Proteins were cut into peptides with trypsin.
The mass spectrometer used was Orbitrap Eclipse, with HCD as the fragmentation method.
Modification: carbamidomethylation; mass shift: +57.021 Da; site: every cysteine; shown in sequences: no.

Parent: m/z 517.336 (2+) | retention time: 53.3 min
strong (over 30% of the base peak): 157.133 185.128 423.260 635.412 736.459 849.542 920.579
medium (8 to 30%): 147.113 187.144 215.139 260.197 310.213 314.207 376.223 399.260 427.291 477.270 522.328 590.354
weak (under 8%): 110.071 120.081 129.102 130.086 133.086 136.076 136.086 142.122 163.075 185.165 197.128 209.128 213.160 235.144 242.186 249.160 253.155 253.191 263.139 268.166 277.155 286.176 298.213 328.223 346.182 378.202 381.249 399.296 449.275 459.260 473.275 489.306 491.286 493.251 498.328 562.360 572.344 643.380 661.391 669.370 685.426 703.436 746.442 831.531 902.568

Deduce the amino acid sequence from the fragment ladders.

The precursor is at m/z 517.336, its charge is 2+, and its neutral mass is 1032.657 Da.

y series, reading in from the C-terminus, initial value water plus a proton (19.018):
y1 147.113: +128.095 = K
y2 260.197: +113.084 = L/I
y3 423.260: +163.063 = Y
y4 522.328: +99.068 = V
y5 635.412: +113.084 = L/I
y6 736.459: +101.047 = T
y7 849.542: +113.083 = L/I
y8 920.579: +71.037 = A
MH+ - last y ion: 113.09 = L/I

The b series is read from the N-terminus and starts from a proton (1.007):
b2 185.128: +184.121 = perhaps A + L/I (order unknown)
b3 298.213: +113.085 = L/I
b4 399.260: +101.047 = T

Match: LAITLVYLK, calculated mass 1032.658 Da. The steps do not tell L from I, so the letters chosen there are not shown by the ladders.

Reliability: 0.99
Identified fragments: 129.102 -> y1-H2O, 130.086 -> y1-NH3, 136.076 -> immonium Y, 147.113 -> y1, 157.133 -> a2, 185.128 -> b2, 185.165 -> int(LV-CO), 187.144 -> int(IT-CO), 197.128 -> int(IT-H2O), 213.160 -> int(LV), 215.139 -> int(IT), 235.144 -> int(VY-CO), 242.186 -> y2-H2O, 249.160 -> int(YL-CO), 253.155 -> y4-NH3++, 260.197 -> y2, 263.139 -> int(VY), 268.166 -> int(AIT-H2O), 277.155 -> int(YL), 286.176 -> int(AIT), 298.213 -> b3, 310.213 -> int(ITL-H2O), 314.207 -> int(TLV), 328.223 -> int(ITL), 376.223 -> int(LVY), 381.249 -> b4-H2O, 399.260 -> b4, 423.260 -> y3, 427.291 -> int(ITLV), 477.270 -> int(TLVY), 489.306 -> int(LVYL), 522.328 -> y4, 635.412 -> y5, 736.459 -> y6, 831.531 -> y7-H2O, 849.542 -> y7, 902.568 -> y8-H2O, 920.579 -> y8